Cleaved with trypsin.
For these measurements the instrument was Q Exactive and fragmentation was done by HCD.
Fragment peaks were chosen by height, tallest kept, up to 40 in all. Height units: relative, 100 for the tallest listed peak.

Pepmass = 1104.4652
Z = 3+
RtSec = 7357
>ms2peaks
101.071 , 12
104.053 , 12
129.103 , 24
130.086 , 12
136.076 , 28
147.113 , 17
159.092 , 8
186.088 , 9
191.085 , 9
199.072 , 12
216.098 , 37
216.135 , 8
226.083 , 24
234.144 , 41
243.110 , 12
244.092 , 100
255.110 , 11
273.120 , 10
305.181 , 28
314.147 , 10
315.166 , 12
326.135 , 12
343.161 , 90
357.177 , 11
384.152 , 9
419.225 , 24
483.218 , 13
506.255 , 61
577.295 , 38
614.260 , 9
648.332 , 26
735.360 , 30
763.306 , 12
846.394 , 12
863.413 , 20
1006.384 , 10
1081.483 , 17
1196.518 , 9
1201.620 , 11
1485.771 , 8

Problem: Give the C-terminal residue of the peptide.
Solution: Residue: lysine (K).

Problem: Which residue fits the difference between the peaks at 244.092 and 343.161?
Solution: The two peaks differ by 99.069; this matches valine (V), residue mass 99.068.

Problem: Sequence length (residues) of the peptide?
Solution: Peptide length = 31 residues.

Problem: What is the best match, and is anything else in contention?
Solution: NEVMSAMNEIYSQNASSMQDAM[+15.9949]QSAASNASK
ID confidence: very high, 98%
Not ruled out: none in contention

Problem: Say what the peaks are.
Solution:
101.071  immonium Q
104.053  immonium M
129.103  y1-18
130.086  y1-17
136.076  immonium Y
147.113  y1
186.088  internal-NA
216.098  a2
216.135  y2-18
226.083  b2-18
234.144  y2
243.110  internal-QN
244.092  b2
255.110  internal-NAS-18
273.120  internal-NAS
305.181  y3
314.147  internal-QNA
315.166  a3
326.135  b3-17
343.161  b3
357.177  internal-NEI
419.225  y4
506.255  y5
577.295  y6
614.260  b6-18
648.332  y7
735.360  y8
763.306  b7
846.394  y9-17
863.413  y9
1006.384  b9
1081.483  y11
1196.518  y12

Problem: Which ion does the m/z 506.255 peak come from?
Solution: mz=506.255; ion=y5; description=the last 5 residues (SNASK), charge 1+